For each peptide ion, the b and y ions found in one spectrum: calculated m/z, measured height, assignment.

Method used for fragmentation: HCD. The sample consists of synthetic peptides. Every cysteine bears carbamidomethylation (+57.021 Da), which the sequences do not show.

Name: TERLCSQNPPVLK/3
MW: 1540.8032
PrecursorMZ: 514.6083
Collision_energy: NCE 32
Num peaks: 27
147.113 12 y_1
194.103 1 b_3^2
228.663 1 y_4^2
231.098 6 b_2
260.197 10 y_2
277.189 22 y_5^2
330.660 7 b_5^2
334.211 1 y_6^2
359.265 2 y_3
374.176 7 b_6^2
387.199 10 b_3
438.206 4 b_7^2
456.318 26 y_4
495.227 4 b_8^2
500.283 13 b_4
543.753 1 b_9^2
553.371 100 y_5
592.280 1 b_10^2
656.364 6 y_11^2
660.313 23 b_5
667.414 31 y_6
720.885 4 y_12^2
747.345 17 b_6
795.472 2 y_7
875.404 18 b_7
882.504 3 y_8
989.447 13 b_8

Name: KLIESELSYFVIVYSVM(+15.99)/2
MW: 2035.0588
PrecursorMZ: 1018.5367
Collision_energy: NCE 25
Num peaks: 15
166.053 92 y_1
265.122 100 y_2
352.154 55 y_3
515.217 96 y_4
605.821 44 b_10^2
614.285 26 y_5
655.356 99 b_11^2
711.898 84 b_12^2
761.432 37 b_13^2
1063.567 40 b_9
1210.635 41 b_10
1309.704 88 b_11
1422.788 78 b_12
1521.856 54 b_13
1684.920 20 b_14

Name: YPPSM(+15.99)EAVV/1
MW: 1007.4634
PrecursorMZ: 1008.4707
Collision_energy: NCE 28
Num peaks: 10
261.123 31 b_2
358.176 7 b_3
445.208 7 b_4
564.270 5 y_5
592.244 14 b_5
721.286 26 b_6
748.355 25 y_7
792.323 47 b_7
845.407 90 y_8
891.392 100 b_8

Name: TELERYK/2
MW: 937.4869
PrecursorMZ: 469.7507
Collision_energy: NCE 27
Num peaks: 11
147.113 6 y_1
231.098 57 b_2
344.182 3 b_3
354.706 21 y_5^2
419.227 21 y_6^2
466.277 11 y_3
595.320 22 y_4
629.325 3 b_5
708.404 100 y_5
792.389 3 b_6
837.446 9 y_6

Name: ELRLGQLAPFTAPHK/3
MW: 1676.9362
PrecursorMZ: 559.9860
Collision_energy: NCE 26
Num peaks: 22
147.113 6 y_1
243.134 1 b_2
277.158 1 y_5^2
284.172 2 y_2
349.203 10 b_6^2
381.224 11 y_3
399.219 65 y_7^2
405.745 24 b_7^2
434.737 8 y_8^2
441.264 12 b_8^2
452.262 3 y_4
489.790 1 b_9^2
553.309 13 y_5
649.367 3 b_12^2
697.399 29 b_6
700.378 8 y_6
718.412 7 y_13^2
766.423 1 b_14^2
797.430 100 y_7
810.483 23 b_7
868.468 5 y_8
881.520 36 b_8

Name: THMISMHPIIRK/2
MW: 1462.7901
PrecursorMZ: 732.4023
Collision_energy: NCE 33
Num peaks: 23
147.113 23 y_1
239.114 100 b_2
303.214 5 y_2
370.154 78 b_3
416.298 4 y_3
483.238 13 b_4
491.287 4 y_8^2
529.382 2 y_4
547.829 2 y_9^2
613.349 16 y_10^2
626.435 45 y_5
659.350 16 b_11^2
681.878 17 y_11^2
701.311 8 b_6
763.494 26 y_6
838.370 8 b_7
894.534 15 y_7
935.423 2 b_8
981.566 52 y_8
1048.507 2 b_9
1094.650 42 y_9
1161.591 3 b_10
1225.691 57 y_10

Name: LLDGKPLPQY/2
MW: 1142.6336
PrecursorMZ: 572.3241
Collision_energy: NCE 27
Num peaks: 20
182.081 15 y_1
227.175 39 b_2
310.140 4 y_2
342.202 8 b_3
399.224 1 b_4
407.193 37 y_3
417.758 3 b_8^2
481.787 7 b_9^2
515.782 3 y_9^2
520.277 1 y_4
527.319 3 b_5
617.329 15 y_5
624.372 6 b_6
737.456 24 b_7
745.424 3 y_6
802.446 18 y_7
834.508 3 b_8
917.473 100 y_8
962.567 9 b_9
1030.557 15 y_9

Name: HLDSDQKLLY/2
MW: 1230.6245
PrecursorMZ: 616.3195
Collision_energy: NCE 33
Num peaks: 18
182.081 44 y_1
251.150 100 b_2
295.165 34 y_2
366.177 20 b_3
412.698 9 b_7^2
453.209 8 b_4
469.241 100 b_8^2
525.783 41 b_9^2
536.344 8 y_4
568.236 75 b_5
664.403 5 y_5
696.295 91 b_6
779.430 22 y_6
824.390 65 b_7
866.462 2 y_7
937.474 18 b_8
981.489 9 y_8
1094.573 5 y_9

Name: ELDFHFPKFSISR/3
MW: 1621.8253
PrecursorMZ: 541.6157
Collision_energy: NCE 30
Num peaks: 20
175.119 13 y_1
243.134 6 b_2
262.151 10 y_2
305.171 12 y_5^2
358.161 3 b_3
369.219 10 y_6^2
375.235 21 y_3
417.745 31 y_7^2
462.267 81 y_4
491.279 42 y_8^2
559.809 41 y_9^2
609.336 91 y_5
633.343 28 y_10^2
642.288 4 b_5
690.857 100 y_11^2
737.430 12 y_6
747.399 19 y_12^2
789.357 5 b_6
834.483 73 y_7
981.552 20 y_8

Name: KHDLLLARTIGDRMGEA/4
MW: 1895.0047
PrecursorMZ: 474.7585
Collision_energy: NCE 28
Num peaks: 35
191.098 4 b_3^2
247.640 5 b_4^2
266.161 3 b_2
276.119 1 y_3
304.182 14 b_5^2
350.214 1 b_9^3
360.724 4 b_6^2
368.158 1 y_7^2
381.188 11 b_3
387.908 1 b_10^3
406.915 1 b_11^3
407.159 1 y_4
430.559 2 y_12^3
445.258 1 b_12^3
468.254 3 y_13^3
494.272 16 b_4
497.291 3 b_13^3
524.817 2 b_9^2
540.972 2 b_14^3
553.275 3 y_10^2
559.979 7 b_15^3
563.261 2 y_5
581.359 1 b_10^2
588.793 54 y_11^2
589.977 2 y_16^3
602.993 41 b_16^3
607.356 11 b_5
645.335 100 y_12^2
667.383 3 b_12^2
678.288 1 y_6
701.877 13 y_13^2
735.309 3 y_7
758.419 3 y_14^2
848.393 1 y_8
949.441 1 y_9

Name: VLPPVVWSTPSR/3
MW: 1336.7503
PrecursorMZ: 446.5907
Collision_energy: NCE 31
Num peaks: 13
175.119 48 y_1
180.106 13 y_3^2
213.160 100 b_2
262.151 24 y_2
359.204 47 y_3
460.251 9 y_4
506.334 7 b_5
547.283 39 y_5
563.306 72 y_10^2
605.402 6 b_6
733.363 38 y_6
832.431 25 y_7
1028.552 16 y_9